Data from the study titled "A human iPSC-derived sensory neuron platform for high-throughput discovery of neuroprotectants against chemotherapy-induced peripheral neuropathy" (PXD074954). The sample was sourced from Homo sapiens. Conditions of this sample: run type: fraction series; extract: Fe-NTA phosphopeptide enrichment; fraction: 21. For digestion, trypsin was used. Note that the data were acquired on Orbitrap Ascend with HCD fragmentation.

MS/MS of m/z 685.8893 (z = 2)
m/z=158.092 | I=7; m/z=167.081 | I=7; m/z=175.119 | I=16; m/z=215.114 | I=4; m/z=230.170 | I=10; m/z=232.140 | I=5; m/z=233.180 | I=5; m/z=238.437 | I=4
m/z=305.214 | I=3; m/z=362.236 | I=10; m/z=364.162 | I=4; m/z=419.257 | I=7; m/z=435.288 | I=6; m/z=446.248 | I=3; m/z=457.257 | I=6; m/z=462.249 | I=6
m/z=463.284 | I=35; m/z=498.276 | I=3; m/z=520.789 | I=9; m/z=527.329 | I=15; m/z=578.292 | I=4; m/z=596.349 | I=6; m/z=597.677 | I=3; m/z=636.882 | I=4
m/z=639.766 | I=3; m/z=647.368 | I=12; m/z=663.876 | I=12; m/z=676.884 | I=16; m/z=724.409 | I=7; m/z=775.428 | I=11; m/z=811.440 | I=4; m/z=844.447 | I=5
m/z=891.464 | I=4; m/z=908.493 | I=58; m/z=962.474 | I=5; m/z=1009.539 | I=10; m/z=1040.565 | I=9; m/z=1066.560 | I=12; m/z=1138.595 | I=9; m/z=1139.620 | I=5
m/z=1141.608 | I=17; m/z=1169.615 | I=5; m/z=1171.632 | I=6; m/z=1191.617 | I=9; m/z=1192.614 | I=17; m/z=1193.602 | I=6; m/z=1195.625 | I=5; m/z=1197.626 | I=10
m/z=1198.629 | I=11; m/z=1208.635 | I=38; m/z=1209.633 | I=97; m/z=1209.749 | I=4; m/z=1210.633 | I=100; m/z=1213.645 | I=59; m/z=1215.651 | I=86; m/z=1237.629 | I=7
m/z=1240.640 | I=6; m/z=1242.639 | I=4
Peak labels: y1 +R (175.12), y2 +G (232.14), y5 +PVV (527.33), y6 +S[Dehydrated] (596.35), y7 +Q (724.41), y8 +S (811.44), y9 +P (908.49), y10 +T (1009.54), b1 +[TMTpro]-G (362.24), b2 +T (463.28), b4 +PS (647.37), b5 +Q (775.43), b6 +S[Dehydrated] (844.45), b8 +PV (1040.57), y1-NH3 (158.09), y2-NH3 (215.11), y9-NH3 (891.46), a2 (435.29), precursor-H2O 2+ (676.88), int. PSQS[Dehydrated]PV (578.29), whole tag (305.21)
Top hit: [TMTpro]-GTPSQS[Dehydrated]PVVGR (high)
Mods: a TMTpro tag on the N-terminus and dehydration on S6 | Formula: C53[13C]7H100N16[15N]2O18 | Error: +0.1 ppm | Bond coverage: 9 of 10 | Protein's organism: Homo sapiens | Measured neutral mass: 1369.764 Da